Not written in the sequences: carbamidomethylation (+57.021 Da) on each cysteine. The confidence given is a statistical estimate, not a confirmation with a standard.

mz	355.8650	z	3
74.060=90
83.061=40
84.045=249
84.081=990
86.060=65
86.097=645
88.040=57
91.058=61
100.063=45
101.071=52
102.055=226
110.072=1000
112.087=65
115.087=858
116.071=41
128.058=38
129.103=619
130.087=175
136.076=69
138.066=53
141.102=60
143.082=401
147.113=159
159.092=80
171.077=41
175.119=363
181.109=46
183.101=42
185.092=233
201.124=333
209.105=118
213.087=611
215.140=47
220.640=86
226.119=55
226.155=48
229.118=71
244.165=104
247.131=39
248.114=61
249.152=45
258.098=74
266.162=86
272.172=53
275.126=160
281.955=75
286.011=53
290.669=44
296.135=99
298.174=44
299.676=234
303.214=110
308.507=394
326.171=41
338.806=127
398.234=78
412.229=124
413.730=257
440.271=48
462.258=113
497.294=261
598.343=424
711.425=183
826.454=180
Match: AAPDITGHKR
Probability correct: 99%
Competing matches: none
Calculated mass: 1064.5727 Da
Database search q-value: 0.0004
Source protein: Neuroplastin (NPTN, Q9Y639)
Fragment annotation:
74.060  immonium T
84.081  immonium K-NH3
86.097  immonium L/I
88.040  immonium D
110.072  immonium H
112.087  immonium R-NH3
115.087  a2
143.082  b2
175.119  y1
185.092  int PD-CO
201.124  int DI-CO
213.087  int PD
215.140  int IT
220.640  y3^2
229.118  int DI
249.152  y4^2
266.162  int HK
290.669  y5-H2O^2
296.135  int TGH
299.676  y5^2
303.214  y2
308.507  y8^3
326.171  int PDI
413.730  y7^2
440.271  y3
462.258  y8^2
497.294  y4
598.343  y5
711.425  y6
826.454  y7

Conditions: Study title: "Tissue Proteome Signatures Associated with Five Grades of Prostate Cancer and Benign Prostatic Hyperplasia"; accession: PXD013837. The specimen is from Homo sapiens. Sample details: material: prostate tissue; clinical group: benign prostatic hyperplasia. Proteins were cut into peptides with trypsin. The peptide ions were fragmented by HCD; the mass spectrometer was Q Exactive.